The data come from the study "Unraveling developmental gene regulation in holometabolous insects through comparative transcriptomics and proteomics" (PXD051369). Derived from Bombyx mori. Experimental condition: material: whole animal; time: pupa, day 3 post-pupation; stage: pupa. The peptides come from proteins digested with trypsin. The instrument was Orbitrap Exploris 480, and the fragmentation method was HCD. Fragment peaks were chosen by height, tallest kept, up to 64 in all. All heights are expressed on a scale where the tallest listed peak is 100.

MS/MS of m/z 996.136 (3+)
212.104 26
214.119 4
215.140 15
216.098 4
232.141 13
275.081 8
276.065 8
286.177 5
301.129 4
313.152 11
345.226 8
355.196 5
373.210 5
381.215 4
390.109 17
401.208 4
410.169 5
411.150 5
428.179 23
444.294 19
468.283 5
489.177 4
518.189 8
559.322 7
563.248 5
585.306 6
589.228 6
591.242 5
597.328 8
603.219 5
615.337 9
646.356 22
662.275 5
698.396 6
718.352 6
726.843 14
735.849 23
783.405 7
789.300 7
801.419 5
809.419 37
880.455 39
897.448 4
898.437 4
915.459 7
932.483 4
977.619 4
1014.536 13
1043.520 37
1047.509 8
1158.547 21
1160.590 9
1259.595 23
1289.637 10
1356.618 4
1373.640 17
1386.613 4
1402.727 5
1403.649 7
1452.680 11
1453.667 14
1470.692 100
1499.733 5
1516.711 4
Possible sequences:
1) TLASLEWNVNC[Carbamidomethyl]DIPNTDYAYSDVLGR [0.99]
PTMs: carbamidomethylation on C11
Formula: C130H196N34O45S
Calculated monoisotopic mass: 2985.3815 Da
Intensity explained: 83%
Protein match: Multi-binding protein (BmMBP, Q0KKW8)
Location: 159-184
Measured neutral mass: 2985.386 Da
Residues the ladder does not order: T1-L2, L5-E6, N10-I13, G25-R26
Fragment assignments: 232.14: y2 | 345.23: y3 | 444.29: y4 | 559.32: y5 | 646.36: y6 | 809.42: y7 | 880.46: y8 | 1043.52: y9 | 1158.55: y10 | 1259.60: y11 | 1373.64: y12 | 1470.69: y13 | 735.85: y13++ | 215.14: b2 | 286.18: b3 | 373.21: b4 | 615.34: b6 | 801.42: b7 | 915.46: b8 | 1014.54: b9 | 1516.71: b13 | 1356.62: y12-NH3 | 1452.68: y13-H2O | 1453.67: y13-NH3 | 726.84: y13-H2O++ | 355.20: b4-H2O | 468.28: b5-H2O | 597.33: b6-H2O | 783.41: b7-H2O | 897.45: b8-H2O | 898.44: b8-NH3 | 212.10: internal-PN | 214.12: internal-NV | 216.10: internal-NT | 275.08: internal-NC[Carbamidomethyl] | 276.07: internal-C[Carbamidomethyl]D | 301.13: internal-WN | 313.15: internal-PNT | 390.11: internal-NC[Carbamidomethyl]D | 428.18: internal-PNTD | 489.18: internal-VNC[Carbamidomethyl]D | 591.24: internal-PNTDY